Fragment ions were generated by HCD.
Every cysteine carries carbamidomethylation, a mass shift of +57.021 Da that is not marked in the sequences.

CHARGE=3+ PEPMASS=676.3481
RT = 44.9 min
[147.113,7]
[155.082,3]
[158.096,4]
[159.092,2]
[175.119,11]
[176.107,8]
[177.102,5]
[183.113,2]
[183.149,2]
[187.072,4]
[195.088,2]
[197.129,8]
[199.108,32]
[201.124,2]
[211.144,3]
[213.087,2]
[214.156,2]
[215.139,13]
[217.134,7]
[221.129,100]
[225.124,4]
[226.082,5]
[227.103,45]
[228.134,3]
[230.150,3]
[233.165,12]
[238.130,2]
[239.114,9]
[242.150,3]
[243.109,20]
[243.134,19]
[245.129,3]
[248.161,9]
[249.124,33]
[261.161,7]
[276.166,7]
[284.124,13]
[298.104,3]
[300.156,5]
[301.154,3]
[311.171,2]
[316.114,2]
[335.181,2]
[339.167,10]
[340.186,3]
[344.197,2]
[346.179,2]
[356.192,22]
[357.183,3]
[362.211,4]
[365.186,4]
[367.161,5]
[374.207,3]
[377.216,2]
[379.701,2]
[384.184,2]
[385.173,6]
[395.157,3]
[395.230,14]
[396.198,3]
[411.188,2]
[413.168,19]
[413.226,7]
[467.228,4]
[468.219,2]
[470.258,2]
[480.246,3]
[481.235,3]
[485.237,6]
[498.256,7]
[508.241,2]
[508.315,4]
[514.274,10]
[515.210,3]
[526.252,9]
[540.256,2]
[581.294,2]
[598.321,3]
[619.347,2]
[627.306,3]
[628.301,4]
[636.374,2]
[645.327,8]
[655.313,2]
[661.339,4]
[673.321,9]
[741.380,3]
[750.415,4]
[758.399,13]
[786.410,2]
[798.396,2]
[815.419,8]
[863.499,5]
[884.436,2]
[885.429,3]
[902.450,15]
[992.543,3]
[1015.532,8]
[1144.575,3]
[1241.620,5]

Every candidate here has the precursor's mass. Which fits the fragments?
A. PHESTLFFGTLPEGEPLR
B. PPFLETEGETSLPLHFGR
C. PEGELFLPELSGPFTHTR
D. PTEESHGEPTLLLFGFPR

The peptide is PEGELFLPELSGPFTHTR (C). Matched b and y fragment ions: 1 for A, 1 for B, 18 for C and 2 for D.

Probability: 0.99
Annotated peaks: {"b2+": 227.103, "a2+": 199.108, "b4+": 413.168, "y8+": 902.450, "b3+": 284.124, "y6+": 758.399, "y1+": 175.119, "y4+": 514.274, "b5+": 526.252, "b6+": 673.321, "y9+": 1015.532, "y7+": 815.419, "a6+": 645.327, "a5+": 498.256, "y2+": 276.166, "y3+": 413.226, "a4+": 385.173, "y11+": 1241.620, "internal GEL": 300.156, "y5+": 661.339, "internal LPE": 340.186, "b4-H2O+": 395.157, "y10+": 1144.575, "y8-NH3+": 885.429, "y3-NH3+": 396.198, "internal EGE-H2O": 298.104, "y6++": 379.701, "y7-NH3+": 798.396, "internal PELSGP": 581.294, "y8-H2O+": 884.436, "b7+": 786.410, "internal EGE": 316.114, "b5-H2O+": 508.241, "internal PFT": 346.179, "b6-H2O+": 655.313}